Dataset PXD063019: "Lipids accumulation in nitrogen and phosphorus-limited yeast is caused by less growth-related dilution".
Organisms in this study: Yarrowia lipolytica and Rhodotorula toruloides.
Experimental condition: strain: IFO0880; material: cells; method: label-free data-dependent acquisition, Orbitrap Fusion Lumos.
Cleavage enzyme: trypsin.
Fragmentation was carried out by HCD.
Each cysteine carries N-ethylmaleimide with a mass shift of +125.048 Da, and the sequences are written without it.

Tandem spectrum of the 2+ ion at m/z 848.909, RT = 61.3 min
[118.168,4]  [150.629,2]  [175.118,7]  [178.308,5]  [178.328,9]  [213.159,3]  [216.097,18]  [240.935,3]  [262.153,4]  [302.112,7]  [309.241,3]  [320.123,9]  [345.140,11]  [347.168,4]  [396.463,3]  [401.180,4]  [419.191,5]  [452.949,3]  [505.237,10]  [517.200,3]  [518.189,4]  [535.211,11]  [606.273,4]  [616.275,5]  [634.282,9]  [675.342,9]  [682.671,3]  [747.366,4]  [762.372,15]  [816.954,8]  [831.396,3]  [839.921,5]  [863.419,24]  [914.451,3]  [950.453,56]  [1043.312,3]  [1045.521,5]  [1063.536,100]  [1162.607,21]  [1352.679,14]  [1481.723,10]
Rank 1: SQEW(kyn)VLSTSGLSAGDR 0.90
Mods: oxidation to kynurenine on W4 | Elemental formula: C70H113N21O28 | Theoretical neutral mass: 1695.8064 Da | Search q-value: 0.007
Identified fragments:
[118.168,4][n/a]  [150.629,2][n/a]  [175.118,7][y1]  [178.308,5][n/a]  [178.328,9][n/a]  [213.159,3][int. VL]  [216.097,18][b2]  [240.935,3][n/a]  [262.153,4][n/a]  [302.112,7][int. EW(kyn)-18]  [309.241,3][n/a]  [320.123,9][int. EW(kyn)]  [345.140,11][b3]  [347.168,4][y3]  [396.463,3][n/a]  [401.180,4][y4-17]  [419.191,5][int. EW(kyn)V]  [452.949,3][n/a]  [505.237,10][y5]  [517.200,3][b4-18]  [518.189,4][b4-17]  [535.211,11][b4]  [606.273,4][n/a]  [616.275,5][b5-18]  [634.282,9][b5]  [675.342,9][y7]  [682.671,3][n/a]  [747.366,4][b6]  [762.372,15][y8]  [816.954,8][n/a]  [831.396,3][n/a]  [839.921,5][n/a]  [863.419,24][y9]  [914.451,3][n/a]  [950.453,56][y10]  [1043.312,3][n/a]  [1045.521,5][y11-18]  [1063.536,100][y11]  [1162.607,21][y12]  [1352.679,14][y13]  [1481.723,10][y14]